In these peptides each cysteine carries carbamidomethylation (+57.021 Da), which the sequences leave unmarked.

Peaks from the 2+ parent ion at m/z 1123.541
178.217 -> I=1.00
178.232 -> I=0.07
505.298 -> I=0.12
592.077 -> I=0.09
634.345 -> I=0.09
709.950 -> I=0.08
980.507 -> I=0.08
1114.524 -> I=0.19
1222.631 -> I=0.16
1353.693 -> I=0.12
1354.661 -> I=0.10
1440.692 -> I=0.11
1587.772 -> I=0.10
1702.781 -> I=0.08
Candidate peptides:
#1 LGSAGGTDFSMK[GG]QFAEGSTLK	90%
Molecular formula: C96H152N26O34S | Bonds covered: 8 of 20 | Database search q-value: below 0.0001 | Source protein: Protein unc-45 homolog A (UNC45A, Q9H3U1) | Protein positions: 505-525 | Species: Homo sapiens | Measured neutral mass: 2245.067 Da | Residues the ladder does not order: L1-T7, Q13-A15, G17-K21
Interpreted peaks: 505.298 y5, 634.345 y6, 980.507 y9, 1114.524 parent-H2O^2, 1222.631 y10, 1353.693 y11, 1440.692 y12, 1587.772 y13, 1702.781 y14

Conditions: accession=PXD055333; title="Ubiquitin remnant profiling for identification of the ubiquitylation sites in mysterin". Species sampled: Homo sapiens. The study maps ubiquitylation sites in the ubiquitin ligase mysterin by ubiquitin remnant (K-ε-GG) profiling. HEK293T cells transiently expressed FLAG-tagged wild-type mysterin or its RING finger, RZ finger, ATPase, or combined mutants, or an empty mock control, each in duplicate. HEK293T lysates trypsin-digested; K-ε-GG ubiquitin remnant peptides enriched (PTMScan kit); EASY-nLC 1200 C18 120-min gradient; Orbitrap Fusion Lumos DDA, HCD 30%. The sample: strain: HEK293T; material: cells; genotype: mysterin RING finger mutant (H4014N) overexpression; extract: K-ε-GG ubiquitin remnant peptide enrichment. Enzyme: trypsin. Note that the data were acquired on Orbitrap Fusion Lumos with HCD fragmentation.